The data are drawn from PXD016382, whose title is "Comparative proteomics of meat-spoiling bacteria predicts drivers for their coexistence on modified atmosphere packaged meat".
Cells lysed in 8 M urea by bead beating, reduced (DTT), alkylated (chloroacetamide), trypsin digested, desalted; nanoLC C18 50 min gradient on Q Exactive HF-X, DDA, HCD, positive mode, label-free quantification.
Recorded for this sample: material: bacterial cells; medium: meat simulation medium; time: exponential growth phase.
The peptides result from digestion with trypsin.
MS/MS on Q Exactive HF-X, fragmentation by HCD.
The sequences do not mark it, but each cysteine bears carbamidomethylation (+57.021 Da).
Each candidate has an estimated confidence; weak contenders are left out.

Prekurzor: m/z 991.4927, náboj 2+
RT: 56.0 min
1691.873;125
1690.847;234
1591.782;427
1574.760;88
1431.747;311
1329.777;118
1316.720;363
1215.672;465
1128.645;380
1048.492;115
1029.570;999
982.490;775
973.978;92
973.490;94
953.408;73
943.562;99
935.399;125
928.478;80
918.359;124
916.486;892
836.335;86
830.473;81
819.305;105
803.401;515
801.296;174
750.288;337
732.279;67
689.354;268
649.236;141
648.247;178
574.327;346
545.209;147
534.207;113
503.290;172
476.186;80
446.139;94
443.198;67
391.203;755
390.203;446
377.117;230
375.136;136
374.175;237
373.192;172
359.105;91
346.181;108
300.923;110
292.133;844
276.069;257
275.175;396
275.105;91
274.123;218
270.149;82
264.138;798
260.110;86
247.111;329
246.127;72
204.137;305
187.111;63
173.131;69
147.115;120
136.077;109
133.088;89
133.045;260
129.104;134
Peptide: QYVCDTSVILNDALDAGK
Confidence: 0.99
Mods: only the fixed ones; Elemental formula: C84H136N22O31S; Calculated monoisotopic mass: 1980.9463 Da; Precursor error: +12.4 ppm; Intensity explained: 85%; Bonds covered: 16 of 17; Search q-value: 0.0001; Species: Carnobacterium maltaromaticum; Precursor neutral mass: 1980.971 Da
Identified fragments: {"129.10": "y1-H2O+", "133.05": "C(cam) immonium", "136.08": "Y immonium", "147.12": "y1+", "187.11": "y2-NH3+", "204.14": "y2+", "260.11": "int(VC)", "264.14": "a2+", "274.12": "b2-H2O+", "275.11": "b2-NH3+", "275.18": "y3+", "276.07": "int(CD)", "292.13": "b2+", "359.11": "int(CDT-H2O)", "373.19": "b3-H2O+", "374.18": "b3-NH3+", "375.14": "int(VCD)", "377.12": "int(CDT)", "390.20": "y4+", "391.20": "b3+", "476.19": "int(VCDT)", "503.29": "y5+", "534.21": "b4-NH3+", "574.33": "y6+", "648.25": "b5-H2O+", "649.24": "b5-NH3+", "689.35": "y7+", "750.29": "b6-NH3+", "803.40": "y8+", "836.34": "b7-H2O+", "916.49": "y9+", "935.40": "b8-H2O+", "953.41": "b8+", "982.49": "precursor-H2O++", "1029.57": "y10+", "1048.49": "b9-H2O+", "1128.65": "y11+", "1215.67": "y12+", "1316.72": "y13+", "1431.75": "y14+", "1574.76": "b14-H2O+", "1591.78": "y15+", "1690.85": "y16+"}